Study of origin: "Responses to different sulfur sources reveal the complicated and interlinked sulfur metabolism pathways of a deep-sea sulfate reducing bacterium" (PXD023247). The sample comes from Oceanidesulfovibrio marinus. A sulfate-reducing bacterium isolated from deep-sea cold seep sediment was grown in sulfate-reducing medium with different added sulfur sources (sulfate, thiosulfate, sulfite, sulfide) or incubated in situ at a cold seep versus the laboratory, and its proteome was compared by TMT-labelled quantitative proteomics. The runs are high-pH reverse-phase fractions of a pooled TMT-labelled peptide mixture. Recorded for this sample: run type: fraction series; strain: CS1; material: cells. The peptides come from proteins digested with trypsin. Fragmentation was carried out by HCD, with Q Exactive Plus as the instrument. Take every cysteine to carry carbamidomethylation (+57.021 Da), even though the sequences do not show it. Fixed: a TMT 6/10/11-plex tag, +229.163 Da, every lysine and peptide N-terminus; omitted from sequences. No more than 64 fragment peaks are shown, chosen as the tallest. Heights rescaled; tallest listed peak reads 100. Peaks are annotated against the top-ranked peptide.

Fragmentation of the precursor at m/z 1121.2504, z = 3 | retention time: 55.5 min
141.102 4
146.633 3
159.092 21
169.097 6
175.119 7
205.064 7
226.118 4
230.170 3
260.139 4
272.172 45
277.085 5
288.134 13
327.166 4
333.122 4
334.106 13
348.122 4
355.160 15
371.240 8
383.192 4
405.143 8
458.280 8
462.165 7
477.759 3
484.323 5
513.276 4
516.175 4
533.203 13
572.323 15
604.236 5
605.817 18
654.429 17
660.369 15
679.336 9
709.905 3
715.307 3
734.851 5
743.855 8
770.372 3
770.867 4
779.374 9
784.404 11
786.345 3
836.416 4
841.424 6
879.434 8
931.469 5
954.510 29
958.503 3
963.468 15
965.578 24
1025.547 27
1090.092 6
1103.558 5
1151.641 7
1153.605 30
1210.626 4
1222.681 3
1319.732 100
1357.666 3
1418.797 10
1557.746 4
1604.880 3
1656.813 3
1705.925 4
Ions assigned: 175.12 = y1 +R | 272.17 = y2 +P | 371.24 = y3 +V | 484.32 = y4 +L | 654.43 = y6 +AV | 965.58 = y9 +PVD | 1151.64 = y11 +GE | 1222.68 = y12 +A | 1319.73 = y13 +P | 660.37 = y13^2 | 1418.80 = y14 +V | 709.91 = y14^2 | 1604.88 = y15 +W | 1705.93 = y16 +T | 458.28 = b2 +ID | 572.32 = b3 +N | 784.40 = b5 +PD | 841.42 = b6 +G | 954.51 = b7 +L | 1025.55 = b8 +A | 1153.61 = b9 +Q | 1210.63 = b10 +G | 1357.67 = b11 +M(ox) | 1557.75 = b13 +EA | 1656.81 = b14 +V | 141.10 = PA-28 internal | 169.10 = PA internal | 205.06 = GM(ox) internal | 226.12 = PAG internal | 260.14 = TW-28 internal | 277.09 = M(ox)E internal | 288.13 = TW internal | 333.12 = QGM(ox) internal | 334.11 = GM(ox)E internal | 348.12 = M(ox)EA internal | 355.16 = PAGE internal | 383.19 = PDGL internal | 405.14 = GM(ox)EA internal | 462.17 = QGM(ox)E internal | 159.09 = imm. W | 230.17 = whole tag
Match: IDNPDGLAQGM(ox)EAVTWVPAGEPVDAVLVPR
Certainty: 0.99
Could also be: none
Modifications: oxidation on M11 | Mass error: +2.0 ppm | Matched intensity: 78% | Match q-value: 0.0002 | Observed mass: 3360.729 Da